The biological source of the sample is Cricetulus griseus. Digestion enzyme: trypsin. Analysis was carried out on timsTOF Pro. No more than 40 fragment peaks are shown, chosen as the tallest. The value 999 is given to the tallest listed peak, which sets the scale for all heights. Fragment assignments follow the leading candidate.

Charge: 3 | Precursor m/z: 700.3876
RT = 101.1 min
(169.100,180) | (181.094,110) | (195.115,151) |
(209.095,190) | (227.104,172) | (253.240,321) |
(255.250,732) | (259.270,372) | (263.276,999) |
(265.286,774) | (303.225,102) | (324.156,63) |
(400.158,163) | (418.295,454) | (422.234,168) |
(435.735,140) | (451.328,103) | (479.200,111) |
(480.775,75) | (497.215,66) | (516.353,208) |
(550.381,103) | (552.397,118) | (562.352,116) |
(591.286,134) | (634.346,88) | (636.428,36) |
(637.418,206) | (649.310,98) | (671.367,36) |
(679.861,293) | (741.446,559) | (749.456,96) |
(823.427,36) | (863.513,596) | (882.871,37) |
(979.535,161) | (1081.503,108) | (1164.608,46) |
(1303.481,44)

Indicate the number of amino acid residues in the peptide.
Peptide length = 14 residues.

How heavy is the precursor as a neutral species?
A neutral mass of 2098.141 Da follows from (m/z − 1.00728) × 3.

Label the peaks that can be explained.
324.156 int(PPE) | 418.295 b(1)+ | 451.328 y(1)+ | 480.775 y(6)-H2O++ | 550.381 y(2)+ | 637.418 y(3)+ | 679.861 y(10)++ | 741.446 b(4)+ | 863.513 y(5)+ | 1164.608 y(8)+

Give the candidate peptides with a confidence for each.
(tmtpro)-LPPEPPADDPESVK(tmtpro)
Match probability: 99%

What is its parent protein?
FAS-associated factor 2 (Faf2, A0A8C2MED2), residues 350 to 363; number of other genes with the same peptide: 2.

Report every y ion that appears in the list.
y1, y2, y3, y5, y8 and y10.

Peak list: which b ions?
b1 and b4.

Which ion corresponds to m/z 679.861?
The peak at m/z 679.861 is y(10)++: the last 10 residues (PPADDPESVK), charge 2+.